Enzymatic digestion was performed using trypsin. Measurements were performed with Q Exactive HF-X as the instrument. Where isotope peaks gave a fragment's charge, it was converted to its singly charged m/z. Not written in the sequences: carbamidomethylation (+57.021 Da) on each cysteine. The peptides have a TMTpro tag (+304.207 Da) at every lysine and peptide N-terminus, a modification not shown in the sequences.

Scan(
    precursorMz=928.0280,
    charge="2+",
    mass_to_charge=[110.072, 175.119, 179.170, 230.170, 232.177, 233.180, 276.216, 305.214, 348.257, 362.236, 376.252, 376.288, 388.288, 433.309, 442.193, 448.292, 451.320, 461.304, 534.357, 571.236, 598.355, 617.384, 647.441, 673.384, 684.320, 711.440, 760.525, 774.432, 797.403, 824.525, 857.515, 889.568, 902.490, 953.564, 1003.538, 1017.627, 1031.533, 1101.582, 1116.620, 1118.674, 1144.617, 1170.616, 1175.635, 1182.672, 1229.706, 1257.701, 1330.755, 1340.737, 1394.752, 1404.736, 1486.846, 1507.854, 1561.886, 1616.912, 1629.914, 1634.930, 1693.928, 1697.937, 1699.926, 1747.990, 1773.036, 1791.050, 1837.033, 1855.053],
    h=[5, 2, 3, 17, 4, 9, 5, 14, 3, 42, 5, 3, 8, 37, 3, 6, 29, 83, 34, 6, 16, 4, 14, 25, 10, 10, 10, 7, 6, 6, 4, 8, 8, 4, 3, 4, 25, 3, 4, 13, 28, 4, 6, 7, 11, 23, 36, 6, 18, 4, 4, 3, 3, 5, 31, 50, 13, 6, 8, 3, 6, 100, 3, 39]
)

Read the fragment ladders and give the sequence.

For precursor m/z 928.0280 and charge 2+: neutral mass 1854.041 Da.

y ions in order from the C-terminus, measured from water plus a proton (19.018):
y1 451.320: +432.302 = K(+304.21)
y2 598.355: +147.035 = M(+15.99)
y3 711.440: +113.085 = L/I
y4 824.525: +113.085 = L/I
y5 953.564: +129.039 = E
y7 1182.672: +229.108 = possibly Q + T (order not shown)
y9 1394.752: +212.080 = possibly D + P (order not shown)
Last y ion to MH+: 460.30 = possibly R, or G + V, after taking off the terminal +304.21 (order not shown)

b series (read from the N-terminus; start 1.007, a proton):
b1 362.236: +361.229 = G with the terminal +304.21
b2 461.304: +99.068 = V
b4 673.384: +212.080 = possibly D + P (order not shown)
b5 774.432: +101.048 = T
b6 902.490: +128.058 = Q
b7 1031.533: +129.043 = E
b8 1144.617: +113.084 = L/I
b9 1257.701: +113.084 = L/I
b10 1404.736: +147.035 = M(+15.99)
Difference between MH+ less water and the last b ion: 432.30 = K(+304.21)

These steps get as far as GV<212.080>TQELLM[+15.9949]K, leaving the gaps open. I and L are not distinguished.

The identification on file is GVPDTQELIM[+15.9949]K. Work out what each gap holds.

212.080: PD, 212.080 by calculation
The whole peptide comes to 1854.042 Da, against 1854.041 measured.

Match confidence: confident, 99%
Fragment matches: [(305.214, "tag ion"), (362.236, "b1"), (433.309, "a2"), (442.193, "int. PDTQ"), (451.320, "y1"), (461.304, "b2"), (534.357, "y2-64"), (571.236, "int. PDTQE"), (598.355, "y2"), (647.441, "y3-64"), (673.384, "b4"), (684.320, "int. PDTQEL"), (711.440, "y3"), (760.525, "y4-64"), (774.432, "b5"), (824.525, "y4"), (889.568, "y5-64"), (902.490, "b6"), (953.564, "y5"), (1003.538, "a7"), (1017.627, "y6-64"), (1031.533, "b7"), (1116.620, "a8"), (1118.674, "y7-64"), (1144.617, "b8"), (1182.672, "y7"), (1229.706, "a9"), (1257.701, "b9"), (1330.755, "y9-64"), (1340.737, "b10-64"), (1394.752, "y9"), (1404.736, "b10"), (1855.053, "prec")]